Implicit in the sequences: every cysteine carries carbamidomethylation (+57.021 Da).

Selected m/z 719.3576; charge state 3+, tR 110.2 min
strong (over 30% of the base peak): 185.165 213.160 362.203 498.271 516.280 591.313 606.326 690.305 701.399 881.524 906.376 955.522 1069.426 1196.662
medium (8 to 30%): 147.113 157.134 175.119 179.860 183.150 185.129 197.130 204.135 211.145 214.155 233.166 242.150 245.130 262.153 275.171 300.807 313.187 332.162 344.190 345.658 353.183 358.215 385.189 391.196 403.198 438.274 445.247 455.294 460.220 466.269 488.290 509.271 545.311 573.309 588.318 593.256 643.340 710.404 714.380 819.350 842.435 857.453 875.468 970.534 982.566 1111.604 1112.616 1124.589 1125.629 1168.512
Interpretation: LAIQAYGASIVYSEPSDESR
ID confidence: 99%
PTMs: none; Formula: C94H146N24O34; Theoretical neutral mass: 2155.0433 Da; Precursor error: +3.5 ppm; Intensity explained: 25%; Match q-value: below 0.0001; Protein: Serine racemase (Srr, Q76EQ0); Organism: Rattus norvegicus; Measured neutral mass: 2155.051 Da; Stretches of unproven order: L1-A2, I3-S9, V11-Y12, S16-D17
Ions assigned: a2 (157.134); y1 (175.119); b2 (185.129); y2 (262.153); internal AIQ (313.187); y6++ (345.658); y3 (391.196); y5 (593.256); b6-NH3 (643.340); y6 (690.305); y7 (819.350); b9-H2O (857.453); b9 (875.468); y8 (906.376); b10-H2O (970.534); y10 (1168.512)

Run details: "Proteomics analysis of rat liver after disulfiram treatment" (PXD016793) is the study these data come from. Source organism: Rattus norvegicus. The study asks how long-term dietary disulfiram changes the liver proteome in relation to its anti-obesity effects. Male Sprague-Dawley rats were fed standard diet alone or supplemented with a low or high dose of disulfiram for 12 weeks (8 per group). Livers were analysed by label-free proteomics. Experimental condition: strain: Sprague-Dawley; material: liver; treatment: none (standard diet alone); dose: 0 mg/kg body weight; medium: standard diet; time: 12 weeks. The proteins were cleaved with trypsin. Fragment spectra were generated by HCD and measured on Q Exactive.